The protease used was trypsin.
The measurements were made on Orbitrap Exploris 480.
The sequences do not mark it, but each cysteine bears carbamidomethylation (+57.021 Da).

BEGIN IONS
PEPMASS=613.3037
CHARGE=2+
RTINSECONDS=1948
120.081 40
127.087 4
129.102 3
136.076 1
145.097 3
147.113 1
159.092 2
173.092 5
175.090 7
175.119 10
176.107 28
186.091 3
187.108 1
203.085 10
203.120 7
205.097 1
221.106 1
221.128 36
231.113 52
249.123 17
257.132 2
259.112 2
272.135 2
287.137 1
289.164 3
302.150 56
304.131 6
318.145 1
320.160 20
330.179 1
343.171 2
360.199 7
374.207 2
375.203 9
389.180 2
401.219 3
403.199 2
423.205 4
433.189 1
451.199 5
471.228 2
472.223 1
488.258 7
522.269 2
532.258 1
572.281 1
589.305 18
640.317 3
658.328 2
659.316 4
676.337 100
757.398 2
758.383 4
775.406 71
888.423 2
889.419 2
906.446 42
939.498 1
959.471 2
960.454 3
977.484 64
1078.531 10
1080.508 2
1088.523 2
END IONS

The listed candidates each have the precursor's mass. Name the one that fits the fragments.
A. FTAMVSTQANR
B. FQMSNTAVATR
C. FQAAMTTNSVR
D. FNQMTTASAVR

A, peptide FTAMVSTQANR. The counts of b and y ions that match are 13 for A, 2 for B, 2 for C and 2 for D.

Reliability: 0.99
Assigned peaks: {"y1": 175.119, "y2": 289.164, "y3": 360.199, "y4": 488.258, "y5": 589.305, "y6": 676.337, "y7": 775.406, "y8": 906.446, "y9": 977.484, "y10": 1078.531, "b2": 249.123, "b3": 320.160, "b4": 451.199, "y2-NH3": 272.135, "y3-NH3": 343.171, "y4-NH3": 471.228, "y5-NH3": 572.281, "y6-H2O": 658.328, "y6-NH3": 659.316, "y7-H2O": 757.398, "y7-NH3": 758.383, "y8-NH3": 889.419, "y9-H2O": 959.471, "y9-NH3": 960.454, "b2-H2O": 231.113, "b3-H2O": 302.150, "b4-H2O": 433.189, "b5-H2O": 532.258, "a2": 221.128, "a4": 423.205, "int. TA-CO": 145.097, "int. TA": 173.092, "int. AM-CO": 175.090, "int. VS": 187.108, "int. AM": 203.085, "int. TAM": 304.131, "int. MVS": 318.145, "int. TAMV": 403.199, "immonium F": 120.081}